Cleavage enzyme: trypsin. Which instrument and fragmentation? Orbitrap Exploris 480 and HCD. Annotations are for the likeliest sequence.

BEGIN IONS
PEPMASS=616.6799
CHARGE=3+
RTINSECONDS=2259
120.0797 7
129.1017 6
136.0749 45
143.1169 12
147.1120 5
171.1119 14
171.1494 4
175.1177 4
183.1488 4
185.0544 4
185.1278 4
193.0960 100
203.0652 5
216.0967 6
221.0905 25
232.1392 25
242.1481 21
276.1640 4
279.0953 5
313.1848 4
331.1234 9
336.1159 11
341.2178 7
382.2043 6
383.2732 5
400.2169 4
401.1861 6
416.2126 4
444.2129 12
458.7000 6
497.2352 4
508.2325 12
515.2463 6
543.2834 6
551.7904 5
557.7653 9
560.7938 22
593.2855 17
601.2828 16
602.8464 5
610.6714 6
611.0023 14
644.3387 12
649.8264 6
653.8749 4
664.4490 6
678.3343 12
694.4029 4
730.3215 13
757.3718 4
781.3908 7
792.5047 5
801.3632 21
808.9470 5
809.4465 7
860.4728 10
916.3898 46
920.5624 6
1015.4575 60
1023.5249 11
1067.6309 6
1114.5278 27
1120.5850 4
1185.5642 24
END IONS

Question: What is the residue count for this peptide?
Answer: It contains 16 residues.

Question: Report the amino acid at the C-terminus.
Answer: Arginine, i.e. R.

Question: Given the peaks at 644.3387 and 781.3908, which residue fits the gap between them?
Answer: The spacing comes out at 137.0521. That corresponds to histidine (H), residue mass 137.0589.

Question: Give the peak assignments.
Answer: y1 175.1177; y2 232.1392; y4 444.2129; y5 543.2834; y6 644.3387; y7 781.3908; b3 383.2732; b6 664.4490; b7 792.5047; b8 920.5624; b9 1067.6309; b10++ 602.8464; b14++ 808.9470; b12-NH3++ 694.4029; precursor-H2O+++ 610.6714; precursor-NH3+++ 611.0023; immonium F 120.0797; b14++ 13C 809.4465

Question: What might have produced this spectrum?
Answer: {"RLLPIAQQFHTVPDGR": "near certain"}